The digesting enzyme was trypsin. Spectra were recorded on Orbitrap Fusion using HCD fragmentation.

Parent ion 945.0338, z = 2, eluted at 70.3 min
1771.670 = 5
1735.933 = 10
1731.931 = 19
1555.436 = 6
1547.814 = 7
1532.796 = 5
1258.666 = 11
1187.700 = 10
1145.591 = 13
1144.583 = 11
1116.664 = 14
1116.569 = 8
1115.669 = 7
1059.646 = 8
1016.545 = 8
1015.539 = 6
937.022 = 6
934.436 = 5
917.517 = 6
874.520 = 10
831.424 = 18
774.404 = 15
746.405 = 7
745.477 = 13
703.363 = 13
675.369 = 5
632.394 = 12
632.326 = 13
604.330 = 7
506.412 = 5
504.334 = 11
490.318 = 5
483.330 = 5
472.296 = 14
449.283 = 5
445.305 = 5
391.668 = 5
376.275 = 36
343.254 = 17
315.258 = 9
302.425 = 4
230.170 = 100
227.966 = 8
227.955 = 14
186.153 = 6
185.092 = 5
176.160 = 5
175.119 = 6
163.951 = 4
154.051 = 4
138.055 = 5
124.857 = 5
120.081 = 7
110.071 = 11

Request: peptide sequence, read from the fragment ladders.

From precursor m/z 945.0338 and charge 2+, the neutral mass comes to 1888.053 Da.

y ladder as read from the C-terminus, with water plus a proton (19.018) as the base:
y1 376.275: +357.257 = K(+229.16)
y2 504.334: +128.059 = Q
y3 632.394: +128.060 = Q
y4 745.477: +113.083 = L/I
y5 874.520: +129.043 = E
y? 1115.669: +241.149 = perhaps L/I + Q (order unknown)
Remaining mass between the last y ion and MH+: 773.39 = a stretch that the mass alone does not identify

b series read N-terminus first; origin at a proton (1.007):
b1 343.254: +342.247 = L/I with the terminal +229.16
b2 472.296: +129.042 = E
b3 632.326: +160.030 = C(+57.02)
b4 703.363: +71.037 = A
b5 774.404: +71.041 = A
b6 831.424: +57.020 = G
b8 1015.539: +184.115 = perhaps A + L/I (order unknown)
b9 1144.583: +129.044 = E

So far the sequence reads (tmt)-LEC(cam)AAG{184.115}ELQQK(tmt), with masses in place of the unread parts. L is written for L/I.

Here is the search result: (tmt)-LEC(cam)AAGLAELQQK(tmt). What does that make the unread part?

LA weighs 184.121, for the gap of 184.115.
Calculated mass 1888.049 Da; observed 1888.053 Da.

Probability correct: 0.99
Explained peaks: 376.275 (y1), 504.334 (y2), 632.394 (y3), 745.477 (y4), 874.520 (y5), 1115.669 (y8), 343.254 (b1), 472.296 (b2), 632.326 (b3), 703.363 (b4), 774.404 (b5), 831.424 (b6), 1015.539 (b8), 1144.583 (b9), 315.258 (a1), 604.330 (a3), 675.369 (a4), 746.405 (a5), 230.170 (tag ion), 1145.591 (b9 M+1)